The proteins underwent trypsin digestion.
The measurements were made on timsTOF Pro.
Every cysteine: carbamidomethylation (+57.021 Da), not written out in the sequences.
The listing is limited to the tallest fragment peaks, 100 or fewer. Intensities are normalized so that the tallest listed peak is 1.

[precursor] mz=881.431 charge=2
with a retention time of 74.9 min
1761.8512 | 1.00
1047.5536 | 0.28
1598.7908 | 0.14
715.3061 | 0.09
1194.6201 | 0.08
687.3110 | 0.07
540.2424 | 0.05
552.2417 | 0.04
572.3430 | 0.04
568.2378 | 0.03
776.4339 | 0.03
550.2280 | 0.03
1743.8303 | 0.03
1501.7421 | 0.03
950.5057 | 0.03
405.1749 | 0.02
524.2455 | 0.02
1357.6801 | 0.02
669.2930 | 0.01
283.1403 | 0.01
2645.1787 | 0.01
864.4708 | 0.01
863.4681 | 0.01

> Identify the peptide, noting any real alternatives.
YPGSYFPSSGFGQLVR 99%

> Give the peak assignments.
405.1749 b4+
540.2424 a5+
550.2280 b5-H2O+
552.2417 internal-PGSYF
568.2378 b5+
572.3430 y5+
687.3110 a6+
715.3061 b6+
776.4339 y7+
863.4681 y8+
864.4708 y8+ 13C
950.5057 y9+
1047.5536 y10+
1194.6201 y11+
1357.6801 y12+
1501.7421 y14+
1598.7908 y15+
1761.8512 parent+

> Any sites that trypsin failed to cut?
No.

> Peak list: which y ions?
y5, y7, y8, y9, y10, y11, y12, y14 and y15.

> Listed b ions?
b4, b5 and b6.